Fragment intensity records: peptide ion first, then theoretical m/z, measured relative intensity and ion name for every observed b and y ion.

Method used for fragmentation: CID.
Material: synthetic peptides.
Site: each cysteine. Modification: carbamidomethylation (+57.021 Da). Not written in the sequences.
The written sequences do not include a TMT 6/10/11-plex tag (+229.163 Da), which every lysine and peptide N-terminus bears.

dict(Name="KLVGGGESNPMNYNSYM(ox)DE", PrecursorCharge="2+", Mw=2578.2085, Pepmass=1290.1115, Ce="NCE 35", mz=[410.123, 573.186, 587.428, 650.885, 660.218, 699.411, 700.512, 764.932, 774.261, 799.581, 821.953, 856.602, 903.485, 913.624, 937.324, 960.506, 970.645, 1004.022, 1051.367, 1085.554, 1099.688, 1159.072, 1182.408, 1186.720, 1216.585, 1300.763, 1393.504, 1397.815, 1480.536, 1528.856, 1642.899, 1780.642, 1805.962, 1920.005], I=[0.024, 0.024, 0.286, 0.095, 0.024, 0.071, 0.214, 0.095, 0.071, 0.357, 0.262, 0.143, 0.333, 0.119, 0.071, 0.571, 0.119, 0.238, 0.071, 0.238, 0.357, 0.167, 0.048, 0.262, 0.595, 1.000, 0.024, 0.048, 0.024, 0.333, 0.333, 0.071, 0.238, 0.071], ion=["y(3)", "y(4)", "b(1)", "b(9)^2+", "y(5)", "b(10)^2+", "b(2)", "b(11)^2+", "y(6)", "b(3)", "b(12)^2+", "b(4)", "b(13)^2+", "b(5)", "y(7)", "b(14)^2+", "b(6)", "b(15)^2+", "y(8)", "b(16)^2+", "b(7)", "b(17)^2+", "y(9)", "b(8)", "b(18)^2+", "b(9)", "y(11)", "b(10)", "y(12)", "b(11)", "b(12)", "y(16)", "b(13)", "b(14)"])

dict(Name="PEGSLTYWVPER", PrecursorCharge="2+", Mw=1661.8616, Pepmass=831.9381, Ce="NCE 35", mz=[401.214, 456.266, 475.740, 500.283, 513.287, 600.319, 668.830, 686.362, 713.403, 814.451, 849.425, 950.473, 977.514, 1063.557, 1150.589, 1163.593, 1207.611, 1262.662, 1336.653, 1488.757], I=[0.380, 0.440, 0.010, 0.160, 0.100, 0.250, 0.010, 0.240, 0.230, 0.300, 0.210, 0.330, 0.630, 0.220, 0.140, 0.740, 0.910, 1.000, 0.110, 0.350], ion=["y(3)", "b(2)", "y(7)^2+", "y(4)", "b(3)", "b(4)", "y(11)^2+", "y(5)", "b(5)", "b(6)", "y(6)", "y(7)", "b(7)", "y(8)", "y(9)", "b(8)", "y(10)", "b(9)", "y(11)", "b(11)"])

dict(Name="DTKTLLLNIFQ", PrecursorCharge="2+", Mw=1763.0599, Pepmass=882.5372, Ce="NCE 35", mz=[294.145, 345.197, 509.321, 565.863, 622.405, 679.426, 735.968, 803.503, 809.503, 860.524, 904.550, 1017.634, 1130.719, 1243.803, 1357.846, 1419.877, 1470.930], I=[0.020, 0.030, 0.070, 0.160, 0.200, 1.000, 0.900, 0.010, 0.290, 0.020, 0.010, 0.040, 0.070, 0.070, 0.040, 0.030, 0.040], ion=["y(2)", "b(1)", "b(5)^2+", "b(6)^2+", "b(7)^2+", "b(8)^2+", "b(9)^2+", "b(3)", "b(10)^2+", "y(7)", "b(4)", "b(5)", "b(6)", "b(7)", "b(8)", "y(10)", "b(9)"])

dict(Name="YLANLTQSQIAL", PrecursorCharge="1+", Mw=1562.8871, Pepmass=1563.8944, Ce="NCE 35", mz=[506.318, 577.355, 691.398, 804.482, 905.529, 1033.588, 1058.584, 1120.620, 1248.679, 1361.763, 1432.800], I=[0.040, 0.060, 0.150, 0.190, 0.140, 0.260, 0.020, 0.170, 0.510, 1.000, 0.750], ion=["b(2)", "b(3)", "b(4)", "b(5)", "b(6)", "b(7)", "y(10)", "b(8)", "b(9)", "b(10)", "b(11)"])

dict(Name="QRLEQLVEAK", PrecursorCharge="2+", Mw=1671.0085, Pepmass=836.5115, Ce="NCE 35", mz=[358.229, 376.276, 442.761, 447.313, 499.303, 514.330, 548.837, 576.355, 613.359, 627.414, 648.877, 657.901, 675.424, 756.457, 788.508, 884.515, 916.567, 997.599, 1045.609, 1096.668, 1158.693, 1225.710, 1296.747, 1314.794], I=[0.090, 0.510, 0.020, 1.000, 0.050, 0.160, 0.060, 0.470, 0.210, 0.100, 0.070, 0.180, 0.270, 0.700, 0.210, 0.130, 0.500, 0.180, 0.140, 0.350, 0.270, 1.000, 0.270, 0.250], ion=["b(1)", "y(1)", "b(5)^2+", "y(2)", "b(6)^2+", "b(2)", "b(7)^2+", "y(3)", "b(8)^2+", "b(3)", "b(9)^2+", "y(9)^2+", "y(4)", "b(4)", "y(5)", "b(5)", "y(6)", "b(6)", "y(7)", "b(7)", "y(8)", "b(8)", "b(9)", "y(9)"])

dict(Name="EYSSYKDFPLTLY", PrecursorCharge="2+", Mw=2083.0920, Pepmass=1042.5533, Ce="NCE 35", mz=[359.213, 522.276, 606.350, 609.308, 613.355, 666.348, 696.340, 739.882, 753.418, 788.408, 844.950, 859.404, 868.445, 895.474, 952.016, 1216.661, 1225.703, 1331.688, 1388.766, 1475.798, 1478.757, 1688.894, 1725.894], I=[0.030, 0.030, 0.050, 0.070, 0.010, 1.000, 0.040, 0.450, 0.140, 0.180, 0.510, 0.030, 0.020, 0.530, 0.460, 0.050, 0.020, 0.320, 0.020, 0.020, 0.150, 0.010, 0.030], ion=["b(1)", "b(2)", "y(5)", "b(3)", "y(8)^2+", "b(7)^2+", "b(4)", "b(8)^2+", "y(6)", "b(9)^2+", "b(10)^2+", "b(5)", "y(7)", "b(11)^2+", "b(12)^2+", "b(6)", "y(8)", "b(7)", "y(9)", "y(10)", "b(8)", "b(10)", "y(12)"])

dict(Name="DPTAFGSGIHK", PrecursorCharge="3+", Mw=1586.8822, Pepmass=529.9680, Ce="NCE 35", mz=[188.642, 257.171, 313.713, 342.224, 345.197, 376.276, 385.740, 414.250, 442.250, 487.785, 513.335, 523.303, 543.298, 573.827, 606.814, 614.335, 622.353, 626.419, 683.440, 761.403, 770.472, 818.425, 827.494, 905.457, 962.478, 974.562, 1075.562], I=[0.010, 0.480, 0.070, 0.080, 0.140, 0.550, 0.090, 0.110, 0.050, 0.100, 1.000, 0.120, 0.060, 0.050, 0.160, 0.260, 0.340, 0.080, 0.090, 0.090, 0.030, 0.050, 0.030, 0.060, 0.220, 0.010, 0.130], ion=["y(1)^2+", "y(2)^2+", "y(3)^2+", "y(4)^2+", "b(1)", "y(1)", "y(5)^2+", "y(6)^2+", "b(2)", "y(7)^2+", "y(2)", "y(8)^2+", "b(3)", "y(9)^2+", "b(10)^2+", "b(4)", "y(10)^2+", "y(3)", "y(4)", "b(5)", "y(5)", "b(6)", "y(6)", "b(7)", "b(8)", "y(7)", "b(9)"])

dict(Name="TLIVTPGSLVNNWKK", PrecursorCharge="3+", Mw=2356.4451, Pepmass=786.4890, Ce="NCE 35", mz=[331.218, 367.270, 376.276, 444.302, 460.310, 517.332, 557.386, 574.353, 623.887, 656.454, 680.429, 723.945, 733.534, 752.456, 757.502, 800.982, 851.506, 901.040, 911.576, 919.613, 957.582, 991.596, 998.608, 1014.125, 1033.656, 1111.692, 1147.699, 1210.761, 1246.767, 1324.804, 1446.883, 1600.958], I=[0.146, 0.024, 0.293, 0.317, 0.073, 0.146, 0.512, 0.219, 0.122, 0.463, 0.098, 0.073, 0.268, 0.146, 0.634, 1.000, 0.585, 0.390, 0.049, 0.122, 0.415, 0.195, 0.098, 0.122, 0.122, 0.073, 0.268, 0.049, 0.073, 0.049, 0.024, 0.098], ion=["b(1)", "y(2)^2+", "y(1)", "b(2)", "y(3)^2+", "y(4)^2+", "b(3)", "y(5)^2+", "y(6)^2+", "b(4)", "y(7)^2+", "y(8)^2+", "y(2)", "y(9)^2+", "b(5)", "y(10)^2+", "y(11)^2+", "y(12)^2+", "b(7)", "y(3)", "y(13)^2+", "b(14)^2+", "b(8)", "y(14)^2+", "y(4)", "b(9)", "y(5)", "b(10)", "y(6)", "b(11)", "y(8)", "y(10)"])

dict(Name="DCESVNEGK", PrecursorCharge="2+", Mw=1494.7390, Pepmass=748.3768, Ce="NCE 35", mz=[345.197, 376.276, 433.297, 496.267, 505.228, 562.340, 576.282, 634.270, 676.383, 721.302, 775.451, 820.371, 862.483, 934.414, 991.526, 1063.456, 1120.478, 1151.556], I=[0.400, 0.190, 1.000, 0.010, 0.240, 0.310, 0.030, 0.780, 0.800, 0.500, 0.350, 0.450, 0.820, 0.400, 0.210, 0.910, 0.180, 0.530], ion=["b(1)", "y(1)", "y(2)", "y(7)^2+", "b(2)", "y(3)", "y(8)^2+", "b(3)", "y(4)", "b(4)", "y(5)", "b(5)", "y(6)", "b(6)", "y(7)", "b(7)", "b(8)", "y(8)"])

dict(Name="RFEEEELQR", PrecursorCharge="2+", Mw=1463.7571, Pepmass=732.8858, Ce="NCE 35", mz=[303.178, 386.271, 396.216, 402.198, 416.262, 460.737, 466.720, 525.259, 533.340, 540.254, 545.304, 581.801, 645.830, 662.382, 674.347, 791.425, 803.389, 920.468, 932.432, 1049.510, 1079.500, 1162.594, 1290.653], I=[0.023, 0.273, 0.045, 0.045, 0.614, 0.091, 0.023, 0.205, 0.159, 0.023, 0.818, 0.205, 1.000, 0.591, 0.705, 0.591, 0.500, 0.591, 0.114, 0.614, 0.568, 0.182, 0.523], ion=["y(2)", "b(1)", "b(4)^2+", "y(6)^2+", "y(3)", "b(5)^2+", "y(7)^2+", "b(6)^2+", "b(2)", "y(8)^2+", "y(4)", "b(7)^2+", "b(8)^2+", "b(3)", "y(5)", "b(4)", "y(6)", "b(5)", "y(7)", "b(6)", "y(8)", "b(7)", "b(8)"])

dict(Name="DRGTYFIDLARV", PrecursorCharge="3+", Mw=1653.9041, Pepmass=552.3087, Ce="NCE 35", mz=[345.197, 411.719, 458.309, 485.253, 501.298, 541.795, 573.336, 599.309, 655.864, 686.420, 691.369, 833.488], I=[0.043, 0.043, 0.319, 0.085, 0.021, 0.021, 0.128, 1.000, 0.192, 0.085, 0.106, 0.043], ion=["b(1)", "b(5)^2+", "y(4)", "b(6)^2+", "b(2)", "b(7)^2+", "y(5)", "b(8)^2+", "y(11)^2+", "y(6)", "b(10)^2+", "y(7)"])

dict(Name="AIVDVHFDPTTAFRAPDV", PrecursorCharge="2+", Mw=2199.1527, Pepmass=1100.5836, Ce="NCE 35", mz=[414.291, 513.360, 557.304, 628.387, 704.373, 713.382, 727.455, 775.410, 822.435, 864.514, 876.457, 900.486, 936.004, 950.484, 977.505, 984.531, 1011.582, 1042.044, 1074.558, 1126.609, 1189.585, 1336.653, 1473.712, 1572.781, 1687.807, 1786.876, 1899.960], I=[0.070, 0.060, 0.010, 0.450, 0.020, 0.010, 0.190, 0.030, 0.010, 0.130, 0.020, 0.060, 0.040, 0.010, 0.020, 0.030, 0.080, 0.520, 1.000, 0.720, 0.060, 0.070, 0.130, 0.150, 0.040, 0.030, 0.010], ion=["b(2)", "b(3)", "y(5)", "b(4)", "y(6)", "b(11)^2+", "b(5)", "y(7)", "b(13)^2+", "b(6)", "y(8)", "b(14)^2+", "b(15)^2+", "y(17)^2+", "y(9)", "b(16)^2+", "b(7)", "b(17)^2+", "y(10)", "b(8)", "y(11)", "y(12)", "y(13)", "y(14)", "y(15)", "y(16)", "y(17)"])